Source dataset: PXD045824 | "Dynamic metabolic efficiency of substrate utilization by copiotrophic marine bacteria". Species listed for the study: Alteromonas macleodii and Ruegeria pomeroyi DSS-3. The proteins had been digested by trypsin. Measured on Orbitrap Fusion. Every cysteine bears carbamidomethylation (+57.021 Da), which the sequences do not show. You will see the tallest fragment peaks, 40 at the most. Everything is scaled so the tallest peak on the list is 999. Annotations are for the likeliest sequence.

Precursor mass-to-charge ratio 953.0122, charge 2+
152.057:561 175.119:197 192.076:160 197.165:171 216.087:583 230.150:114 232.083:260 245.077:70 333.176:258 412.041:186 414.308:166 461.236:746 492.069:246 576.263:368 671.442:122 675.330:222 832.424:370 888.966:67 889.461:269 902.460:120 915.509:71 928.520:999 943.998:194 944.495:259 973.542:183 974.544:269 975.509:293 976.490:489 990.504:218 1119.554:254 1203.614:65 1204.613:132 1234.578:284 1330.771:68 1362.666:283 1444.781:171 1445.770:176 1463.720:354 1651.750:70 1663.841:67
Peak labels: int(TK) 230.150 | int(DE) 245.077 | y(3) 333.176 | y(5) 461.236 | y(6) 576.263 | b(6) 671.442 | y(7) 675.330 | y(16)(2+) 832.424 | y(17)(2+) 888.966 | y(9) 889.461 | b(8) 915.509 | precursor-H2O(2+) 943.998 | precursor-NH3(2+) 944.495 | y(10) 990.504 | y(11) 1119.554 | y(12) 1234.578 | y(13) 1362.666 | b(13) 1444.781 | y(14) 1463.720 | y(16) 1663.841
Best candidate: KISITKDETTIVDGAGEK - almost certain, 99%
Modified residues: none
Molecular formula: C81H141N21O31
Calculated monoisotopic mass: 1904.0102 Da
Error: -0.2 ppm
Intensity explained: 47%
Cleavages seen: 12 of 17
Organism: Ruegeria pomeroyi
Observed mass: 1904.010 Da